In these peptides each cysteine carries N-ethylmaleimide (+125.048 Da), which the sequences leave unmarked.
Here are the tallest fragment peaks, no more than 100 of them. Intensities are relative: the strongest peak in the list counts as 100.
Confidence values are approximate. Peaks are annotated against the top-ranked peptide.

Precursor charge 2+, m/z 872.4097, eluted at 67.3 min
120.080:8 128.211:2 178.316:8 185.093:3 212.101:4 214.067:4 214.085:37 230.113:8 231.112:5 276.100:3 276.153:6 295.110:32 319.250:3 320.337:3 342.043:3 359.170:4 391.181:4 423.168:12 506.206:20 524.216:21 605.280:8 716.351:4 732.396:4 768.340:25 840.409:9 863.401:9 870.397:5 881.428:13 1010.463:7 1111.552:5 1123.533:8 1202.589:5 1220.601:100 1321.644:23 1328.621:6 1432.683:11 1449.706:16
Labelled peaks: 276.153: y2 +EK; 391.181: y3 +D; 506.206: y4 +D; 605.280: y5 +V; 768.340: y6 +Y; 881.428: y7 +I; 1010.463: y8 +E; 1123.533: y9 +L; 1220.601: y10 +P; 1321.644: y11 +T; 1449.706: y12 +Q; 295.110: b2 +FM(+15.99); 423.168: b3 +Q; 524.216: b4 +T; 863.401: b7 +PLE; 1202.589: y10-18; 1432.683: y12-17; 231.112: b2-64; 359.170: b3-64; 716.351: b6-18; 840.409: prec-64^2; 212.101: internal QT-18; 230.113: internal QT; 276.100: internal M(+15.99)Q; 120.080: imm(F)
Putative IDs:
* FM(+15.99)QTPLEIYVDDEK: 0.99
PTMs: oxidation on M2
Formula: C78H118N16O27S
Theoretical neutral mass: 1742.8073 Da
Mass error: -1.4 ppm
Intensity explained: 82%
Measured neutral mass: 1742.805 Da

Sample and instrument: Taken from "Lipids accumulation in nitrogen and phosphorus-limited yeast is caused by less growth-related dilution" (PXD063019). Species in the dataset: Yarrowia lipolytica and Rhodotorula toruloides. Experimental condition: strain: IFO0880; material: cells; method: label-free data-dependent acquisition, Orbitrap Fusion Lumos. The peptides come from proteins digested with trypsin. Fragmentation used: HCD.